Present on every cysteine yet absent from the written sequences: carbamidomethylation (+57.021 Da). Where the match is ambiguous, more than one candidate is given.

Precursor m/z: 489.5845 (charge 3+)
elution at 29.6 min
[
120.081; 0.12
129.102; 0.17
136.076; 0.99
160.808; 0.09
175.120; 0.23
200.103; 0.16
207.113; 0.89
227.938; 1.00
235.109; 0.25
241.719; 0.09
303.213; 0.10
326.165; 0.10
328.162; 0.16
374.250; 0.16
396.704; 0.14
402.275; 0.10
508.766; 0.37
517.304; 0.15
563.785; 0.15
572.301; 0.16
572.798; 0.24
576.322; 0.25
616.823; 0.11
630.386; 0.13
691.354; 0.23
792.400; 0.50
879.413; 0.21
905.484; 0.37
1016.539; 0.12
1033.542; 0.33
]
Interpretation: AYAQQLTDW[+15.9949]AKR, probability 90%
Chemical formula: C65H99N19O20; Precursor error: +0.2 ppm; Matched intensity: 70%; Bond coverage: 9 of 11; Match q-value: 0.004; Stretches of unproven order: A1-Y2, A3-Q4
Explained peaks:
| m/z | ion |
|---|---|
| 175.120 | y1 |
| 303.213 | y2 |
| 374.250 | y3 |
| 576.322 | y4 |
| 691.354 | y5 |
| 792.400 | y6 |
| 396.704 | y6²⁺ |
| 905.484 | y7 |
| 1033.542 | y8 |
| 616.823 | y10²⁺ |
| 235.109 | b2 |
| 508.766 | y8-NH3²⁺ |
| 572.301 | y9-H2O²⁺ |
| 572.798 | y9-NH3²⁺ |
| 207.113 | a2 |
| 200.103 | int. AQ |
| 328.162 | int. AQQ |
| 136.076 | imm(Y) |

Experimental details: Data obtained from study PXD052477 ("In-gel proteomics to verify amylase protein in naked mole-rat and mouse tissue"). Species in the dataset: Mus musculus and Heterocephalus glaber. Cleavage enzyme: trypsin. Note that the data were acquired on Orbitrap Exploris 480 with HCD fragmentation.